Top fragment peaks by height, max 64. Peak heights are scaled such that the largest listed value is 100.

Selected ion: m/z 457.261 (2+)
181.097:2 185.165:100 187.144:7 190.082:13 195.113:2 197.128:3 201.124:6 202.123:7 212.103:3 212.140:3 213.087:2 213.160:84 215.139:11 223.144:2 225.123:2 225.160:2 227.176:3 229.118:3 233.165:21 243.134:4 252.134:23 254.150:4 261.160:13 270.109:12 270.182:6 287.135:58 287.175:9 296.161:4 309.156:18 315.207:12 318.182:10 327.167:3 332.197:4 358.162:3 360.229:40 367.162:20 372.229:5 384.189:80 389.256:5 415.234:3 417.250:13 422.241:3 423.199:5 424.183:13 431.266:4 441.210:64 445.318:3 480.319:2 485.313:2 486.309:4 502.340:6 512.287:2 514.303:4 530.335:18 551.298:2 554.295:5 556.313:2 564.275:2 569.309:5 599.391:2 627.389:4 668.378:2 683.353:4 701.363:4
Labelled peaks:
a2: 185.17
y2: 190.08
internal-PP: 195.11
b2: 213.16
internal-IF-CO: 233.17
internal-GPP: 252.13
internal-IF: 261.16
y3-NH3: 270.11
y3: 287.14
internal-GPPG: 309.16
internal-FIG: 318.18
b3: 360.23
y4-NH3: 367.16
y4: 384.19
internal-FIGP: 415.23
y5-NH3: 424.18
internal-IFIG: 431.27
y5: 441.21
a5: 502.34
b5: 530.34
y6: 554.30
a6: 599.39
b6: 627.39
y7: 701.36
Candidates:
- VIFIGPPGN | 99%
Modified residues: none; Calculated monoisotopic mass: 912.5069 Da; Share of listed intensity explained: 78%; Protein match: Acetyl-CoA carboxylase (ACC1, Q00955); Protein positions: 170-178; Protein's organism: Saccharomyces cerevisiae; Measured neutral mass: 912.507 Da; Peptide ends: one end was not made by the enzyme; Order not shown by the fragments: V1-I2, G8-N9

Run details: Source organism: Saccharomyces cerevisiae. Sample conditions: material: affinity pull-down eluate. The sample was digested using trypsin. Instrument used: Orbitrap Fusion Lumos. Charge deconvolution was applied to those fragments whose charge was readable.